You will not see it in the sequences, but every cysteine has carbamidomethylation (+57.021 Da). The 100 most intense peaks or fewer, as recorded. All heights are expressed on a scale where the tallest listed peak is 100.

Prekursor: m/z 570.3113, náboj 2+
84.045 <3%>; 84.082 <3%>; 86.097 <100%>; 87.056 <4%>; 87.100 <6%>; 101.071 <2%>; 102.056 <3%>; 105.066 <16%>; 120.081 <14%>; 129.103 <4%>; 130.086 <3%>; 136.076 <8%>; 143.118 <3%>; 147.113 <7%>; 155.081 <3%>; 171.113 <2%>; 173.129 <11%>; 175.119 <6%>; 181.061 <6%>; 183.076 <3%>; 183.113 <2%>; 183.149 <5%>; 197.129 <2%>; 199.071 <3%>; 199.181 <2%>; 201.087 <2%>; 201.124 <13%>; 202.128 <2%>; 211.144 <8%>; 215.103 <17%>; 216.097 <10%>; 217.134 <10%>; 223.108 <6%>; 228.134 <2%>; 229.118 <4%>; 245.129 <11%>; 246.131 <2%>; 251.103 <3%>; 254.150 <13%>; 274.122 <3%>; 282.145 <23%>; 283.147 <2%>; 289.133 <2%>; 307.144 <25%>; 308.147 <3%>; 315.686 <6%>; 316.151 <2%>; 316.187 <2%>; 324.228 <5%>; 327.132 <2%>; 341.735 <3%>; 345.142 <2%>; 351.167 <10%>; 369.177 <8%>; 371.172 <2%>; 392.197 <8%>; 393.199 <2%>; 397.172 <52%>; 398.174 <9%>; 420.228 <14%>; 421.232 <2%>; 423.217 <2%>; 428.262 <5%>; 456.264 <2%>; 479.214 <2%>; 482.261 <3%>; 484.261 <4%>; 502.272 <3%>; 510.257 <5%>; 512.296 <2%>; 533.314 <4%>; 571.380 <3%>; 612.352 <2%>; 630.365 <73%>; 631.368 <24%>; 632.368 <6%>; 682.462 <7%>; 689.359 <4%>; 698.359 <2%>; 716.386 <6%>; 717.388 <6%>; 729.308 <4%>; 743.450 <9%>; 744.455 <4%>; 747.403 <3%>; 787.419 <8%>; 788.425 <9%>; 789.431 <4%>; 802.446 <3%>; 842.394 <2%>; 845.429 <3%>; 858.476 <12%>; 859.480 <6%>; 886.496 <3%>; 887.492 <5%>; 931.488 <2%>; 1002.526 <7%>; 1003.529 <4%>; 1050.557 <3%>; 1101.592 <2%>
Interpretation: (pyro)-QAVDLPLLCK
Certainty: 99%
Modified residues: cyclisation to pyroglutamate on the N-terminus
Molecular formula: C51H86N12O15S
Monoisotopic mass: 1138.6056 Da
Precursor error: +2.1 ppm
Bond coverage: 8 of 9
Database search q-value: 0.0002
Measured neutral mass: 1138.608 Da
Residues whose order the peaks leave open: Q1-A2
Fragment assignments: 147.113 -> y(1) | 307.144 -> y(2) | 420.228 -> y(3) | 533.314 -> y(4) | 630.365 -> y(5) | 315.686 -> y(5)++ | 743.450 -> y(6) | 858.476 -> y(7) | 183.076 -> b(2) | 282.145 -> b(3) | 397.172 -> b(4) | 510.257 -> b(5) | 129.103 -> y(1)-H2O | 130.086 -> y(1)-NH3 | 289.133 -> y(2)-H2O | 84.045 -> a(1) | 155.081 -> a(2) | 254.150 -> a(3) | 369.177 -> a(4) | 482.261 -> a(5) | 143.118 -> internal AV-CO | 171.113 -> internal AV | 183.149 -> internal LP-CO | 201.124 -> internal DL-CO | 211.144 -> internal LP | 215.103 -> internal VD | 229.118 -> internal DL | 274.122 -> internal LC | 324.228 -> internal LPL | 484.261 -> internal PLLC | 84.082 -> K-NH3 immonium | 86.097 -> L/I immonium | 101.071 -> Q immonium | 87.100 -> L/I immonium M+1 | 202.128 -> internal DL-CO M+1 | 283.147 -> b(3) M+1 | 308.147 -> y(2) M+1 | 316.187 -> y(5)++ M+1 | 398.174 -> b(4) M+1 | 421.232 -> y(3) M+1 | 631.368 -> y(5) M+1 | 632.368 -> y(5) M+2 | 744.455 -> y(6) M+1 | 859.480 -> y(7) M+1

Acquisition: Recorded for this sample: organism: Synechococcus; treatment: cyanophage infection. Digestion of the proteins employed trypsin. Precursors were fragmented using HCD; instrument: Q Exactive.